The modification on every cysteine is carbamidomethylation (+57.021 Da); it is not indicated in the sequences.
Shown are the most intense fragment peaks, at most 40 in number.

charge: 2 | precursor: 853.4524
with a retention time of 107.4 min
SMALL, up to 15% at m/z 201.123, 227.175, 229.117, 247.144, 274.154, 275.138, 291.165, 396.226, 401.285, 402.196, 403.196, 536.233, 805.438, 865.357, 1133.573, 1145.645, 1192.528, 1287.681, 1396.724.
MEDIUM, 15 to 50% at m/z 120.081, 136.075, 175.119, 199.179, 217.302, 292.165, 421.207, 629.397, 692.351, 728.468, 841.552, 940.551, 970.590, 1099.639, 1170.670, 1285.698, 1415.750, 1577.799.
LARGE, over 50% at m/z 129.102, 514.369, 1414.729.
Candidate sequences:
1) KYEDAEEIVDLLIR - 99%
Mods: none; Matched intensity: 68%; Backbone bonds with an ion: 12 of 13; Residues whose order the peaks leave open: none
Ion assignments: 136.075 [imm Y] | 175.119 [y_1] | 199.179 [internal LL-CO] | 201.123 [internal DL-CO] | 227.175 [internal LL] | 229.117 [internal DL] | 274.154 [b_2-H2O] | 275.138 [b_2-NH3] | 292.165 [b_2] | 401.285 [y_3] | 403.196 [b_3-H2O] | 421.207 [b_3] | 514.369 [y_4] | 536.233 [b_4] | 629.397 [y_5] | 728.468 [y_6] | 841.552 [y_7] | 865.357 [b_7] | 970.590 [y_8] | 1099.639 [y_9] | 1170.670 [y_10] | 1192.528 [b_10] | 1285.698 [y_11] | 1396.724 [y_12-H2O] | 1414.729 [y_12] | 1577.799 [y_13]

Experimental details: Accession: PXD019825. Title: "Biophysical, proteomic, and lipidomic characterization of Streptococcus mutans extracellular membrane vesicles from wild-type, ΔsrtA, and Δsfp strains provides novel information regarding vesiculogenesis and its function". organism=Streptococcus mutans serotype C. Experimental condition: material: cytoplasmic membrane; medium: Terleckyj defined medium; genotype: srtA deletion. Enzyme: trypsin. Which instrument? Q Exactive HF.